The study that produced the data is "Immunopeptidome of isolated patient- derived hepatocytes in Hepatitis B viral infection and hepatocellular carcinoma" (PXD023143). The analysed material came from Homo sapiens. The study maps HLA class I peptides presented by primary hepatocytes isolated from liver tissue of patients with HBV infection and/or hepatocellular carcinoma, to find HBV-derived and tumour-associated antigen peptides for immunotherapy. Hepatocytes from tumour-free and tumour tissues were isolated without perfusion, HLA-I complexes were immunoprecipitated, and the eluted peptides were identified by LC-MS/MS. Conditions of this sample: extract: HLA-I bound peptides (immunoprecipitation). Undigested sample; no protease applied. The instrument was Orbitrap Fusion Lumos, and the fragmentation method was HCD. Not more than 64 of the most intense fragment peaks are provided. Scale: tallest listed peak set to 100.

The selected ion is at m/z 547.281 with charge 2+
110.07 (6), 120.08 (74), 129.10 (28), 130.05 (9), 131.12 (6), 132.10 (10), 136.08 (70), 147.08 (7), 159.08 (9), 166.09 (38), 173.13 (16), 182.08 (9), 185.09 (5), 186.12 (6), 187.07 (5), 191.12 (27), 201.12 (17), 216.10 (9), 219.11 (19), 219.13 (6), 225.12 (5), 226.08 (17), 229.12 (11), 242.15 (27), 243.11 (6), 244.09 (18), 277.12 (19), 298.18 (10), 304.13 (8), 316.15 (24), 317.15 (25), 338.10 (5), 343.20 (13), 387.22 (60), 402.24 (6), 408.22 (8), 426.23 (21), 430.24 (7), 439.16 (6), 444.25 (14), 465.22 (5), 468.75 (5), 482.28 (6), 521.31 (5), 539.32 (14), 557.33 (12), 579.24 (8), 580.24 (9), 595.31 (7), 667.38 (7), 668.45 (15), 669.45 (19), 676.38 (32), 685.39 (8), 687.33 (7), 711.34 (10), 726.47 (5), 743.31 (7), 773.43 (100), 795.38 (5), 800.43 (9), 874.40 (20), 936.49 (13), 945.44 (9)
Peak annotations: 166.09 [y1 +F]; 242.15 [b2 +IQ]; 343.20 [b3 +T]; 444.25 [b4 +T]; 557.33 [b5 +I]; 685.39 [b6 +Q]; 277.12 [y2-H2O]; 225.12 [b2-NH3]; 426.23 [b4-H2O]; 539.32 [b5-H2O]; 667.38 [b6-H2O]; 120.08 [immonium F]
Top hit: IQTTIQNEF
Assignment confidence: 99%
Lower-ranked matches: none
Formula: C48H76N12O17 | Calculated monoisotopic mass: 1092.5451 Da | Matched intensity: 25% | Bonds covered: 6 of 8 | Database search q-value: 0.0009 | Species: Homo sapiens | Precursor neutral mass: 1092.547 Da | Residues the ladder does not order: I1-Q2, N7-E8